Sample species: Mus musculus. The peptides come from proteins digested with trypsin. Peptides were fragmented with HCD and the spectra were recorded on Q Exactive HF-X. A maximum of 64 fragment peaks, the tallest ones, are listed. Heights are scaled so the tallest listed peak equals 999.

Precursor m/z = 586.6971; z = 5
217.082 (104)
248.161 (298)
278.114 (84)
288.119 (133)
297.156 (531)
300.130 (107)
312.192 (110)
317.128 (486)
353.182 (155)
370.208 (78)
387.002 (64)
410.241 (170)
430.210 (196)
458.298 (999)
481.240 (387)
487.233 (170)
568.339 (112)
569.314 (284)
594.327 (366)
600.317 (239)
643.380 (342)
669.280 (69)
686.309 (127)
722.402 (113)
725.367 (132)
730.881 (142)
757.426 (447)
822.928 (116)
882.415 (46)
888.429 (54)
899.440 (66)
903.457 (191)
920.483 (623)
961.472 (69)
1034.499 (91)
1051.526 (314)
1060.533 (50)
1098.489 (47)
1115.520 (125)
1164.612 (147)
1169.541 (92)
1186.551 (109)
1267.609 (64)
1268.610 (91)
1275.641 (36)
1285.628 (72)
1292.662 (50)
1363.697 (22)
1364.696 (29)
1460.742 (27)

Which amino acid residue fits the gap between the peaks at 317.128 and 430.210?
Observed difference: 113.082. Matching residue: leucine or isoleucine (L/I). Residue mass: 113.084.

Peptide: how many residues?
The peptide is 28 residues long.

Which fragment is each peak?
- y2, 248.161
- y4, 458.298
- y6, 643.380
- y7, 757.426
- y8, 920.483
- y9, 1051.526
- y10, 1164.612
- y11, 1292.662
- y12, 1363.697
- y13, 1460.742
- y13^2+, 730.881
- y15^2+, 822.928
- b3, 317.128
- b4, 430.210
- b5, 487.233
- b6, 600.317
- b9, 899.440
- b11, 1115.520
- b12, 1186.551
- b13, 1285.628
- y5-H2O, 568.339
- y7-H2O^2+, 370.208
- y8-NH3, 903.457
- y9-NH3, 1034.499
- y11-NH3, 1275.641
- b9-NH3, 882.415
- b11-NH3, 1098.489
- b12-NH3, 1169.541
- b13-H2O, 1267.609
- b13-NH3, 1268.610
- TD internal, 217.082
- YN internal, 278.114
- TDA internal, 288.119
- PAQ internal, 297.156
- GNQ internal, 300.130
- PIT internal, 312.192
- PSPA internal, 353.182
- PAQI internal, 410.241
- PSPAQ internal, 481.240
- PSPAQI internal, 594.327
- y12 isotope, 1364.696

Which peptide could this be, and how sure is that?
MGQLGLGNQTDAVPSPAQIMYNGQPITK
Assignment confidence: 99%

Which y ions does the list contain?
y2, y4, y6, y7, y8, y9, y10, y11, y12, y13 and y15.

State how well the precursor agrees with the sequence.
Calc. m/z 586.6967, error +0.6 ppm.

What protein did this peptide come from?
Protein RCC2 (Rcc2, Q8BK67), residues 229 to 256.

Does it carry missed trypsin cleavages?
None were missed.